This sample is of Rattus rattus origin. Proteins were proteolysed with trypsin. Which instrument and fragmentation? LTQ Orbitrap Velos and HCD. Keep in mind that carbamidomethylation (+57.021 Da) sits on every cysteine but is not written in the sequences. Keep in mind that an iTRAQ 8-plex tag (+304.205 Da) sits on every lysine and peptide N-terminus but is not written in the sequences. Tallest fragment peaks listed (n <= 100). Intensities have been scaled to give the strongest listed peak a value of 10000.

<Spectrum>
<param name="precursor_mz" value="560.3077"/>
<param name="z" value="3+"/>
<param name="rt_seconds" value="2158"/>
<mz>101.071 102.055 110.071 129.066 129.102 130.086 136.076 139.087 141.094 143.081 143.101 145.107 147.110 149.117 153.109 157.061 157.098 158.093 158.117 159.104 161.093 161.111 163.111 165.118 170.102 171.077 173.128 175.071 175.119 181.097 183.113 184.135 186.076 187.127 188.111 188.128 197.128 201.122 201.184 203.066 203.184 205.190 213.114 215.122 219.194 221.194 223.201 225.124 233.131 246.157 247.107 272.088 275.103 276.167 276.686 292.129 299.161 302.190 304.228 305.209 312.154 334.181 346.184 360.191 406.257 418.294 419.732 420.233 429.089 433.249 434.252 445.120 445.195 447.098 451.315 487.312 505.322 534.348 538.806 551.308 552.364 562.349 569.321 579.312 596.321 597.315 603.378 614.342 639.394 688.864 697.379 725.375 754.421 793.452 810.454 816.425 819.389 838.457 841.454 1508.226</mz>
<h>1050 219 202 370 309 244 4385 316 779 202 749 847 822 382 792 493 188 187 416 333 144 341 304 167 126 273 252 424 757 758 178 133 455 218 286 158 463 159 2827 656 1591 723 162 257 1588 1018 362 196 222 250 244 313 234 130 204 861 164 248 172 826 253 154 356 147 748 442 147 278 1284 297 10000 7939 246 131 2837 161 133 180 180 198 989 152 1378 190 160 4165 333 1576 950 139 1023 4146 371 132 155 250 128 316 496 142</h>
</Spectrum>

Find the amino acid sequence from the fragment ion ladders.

Precursor record: m/z 560.3077 | charge 3+ | neutral mass 1677.901 Da.

y series (read from the C-terminus; start 19.018, water plus a proton):
y1 451.315: +432.297 = K(+304.21)
y2 552.364: +101.049 = T
y3 639.394: +87.030 = S
y4 754.421: +115.027 = D
y5 841.454: +87.033 = S
From the last y ion up to MH+: 837.45 = an unresolved gap

From a start of one proton (1.007), the b ions read from the N-terminal end:
b1 434.252: +433.245 = E with the terminal +304.21
b2 597.315: +163.063 = Y
b3 725.375: +128.060 = Q
b4 838.457: +113.082 = L/I

EYQLSDSTK matches; calculated mass 1677.903 Da. The ladders do not distinguish L from I.

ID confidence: 99%
Fragment matches: imm Q at 101.071 | imm E at 102.055 | imm Y at 136.076 | internal LS-CO at 173.128 | internal SD-CO at 175.071 | internal LS-H2O at 183.113 | internal LS at 201.122 | internal SD at 203.066 | y2(2+) at 276.686 | internal YQ at 292.129 | tag ion at 305.209 | a1 at 406.257 | b1 at 434.252 | y1 at 451.315 | y2-H2O at 534.348 | y2 at 552.364 | a2 at 569.321 | b2 at 597.315 | y3 at 639.394 | a3 at 697.379 | b3 at 725.375 | y4 at 754.421 | a4 at 810.454 | b4 at 838.457 | y5 at 841.454